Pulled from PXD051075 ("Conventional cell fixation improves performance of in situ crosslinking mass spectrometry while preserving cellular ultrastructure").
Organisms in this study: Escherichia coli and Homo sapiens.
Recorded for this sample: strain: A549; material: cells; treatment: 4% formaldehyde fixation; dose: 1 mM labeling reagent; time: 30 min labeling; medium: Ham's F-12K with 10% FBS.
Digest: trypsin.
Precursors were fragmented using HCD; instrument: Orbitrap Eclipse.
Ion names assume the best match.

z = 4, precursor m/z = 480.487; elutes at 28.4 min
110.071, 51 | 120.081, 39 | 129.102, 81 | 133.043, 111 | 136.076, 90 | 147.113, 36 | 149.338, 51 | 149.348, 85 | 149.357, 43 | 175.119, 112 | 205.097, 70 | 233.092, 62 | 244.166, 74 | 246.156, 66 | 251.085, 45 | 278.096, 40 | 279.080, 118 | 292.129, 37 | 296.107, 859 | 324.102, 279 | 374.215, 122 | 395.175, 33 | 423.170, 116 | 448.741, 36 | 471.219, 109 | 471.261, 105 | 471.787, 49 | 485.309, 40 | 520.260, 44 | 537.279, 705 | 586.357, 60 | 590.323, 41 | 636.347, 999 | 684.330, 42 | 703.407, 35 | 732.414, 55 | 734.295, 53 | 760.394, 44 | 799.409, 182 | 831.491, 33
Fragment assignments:
* 175.12 = y1
* 520.26 = y4
* 110.07 = Imm-H
* 133.04 = Imm-C(cam)
* 136.08 = Imm-Y
Putative peptide: IHTGEKPYAC[Carbamidomethyl]LEC[Carbamidomethyl]GKR 60% or anything else 40%
Neutral mass: 1917.919 Da
Probable co-eluting peptide: C[Carbamidomethyl]YVYQAR, charge 2, m/z 480.22; its peaks: y2 246.16, b2 324.10, y3 374.22, b3 423.17, y4 537.28, y5 636.35, y6 799.41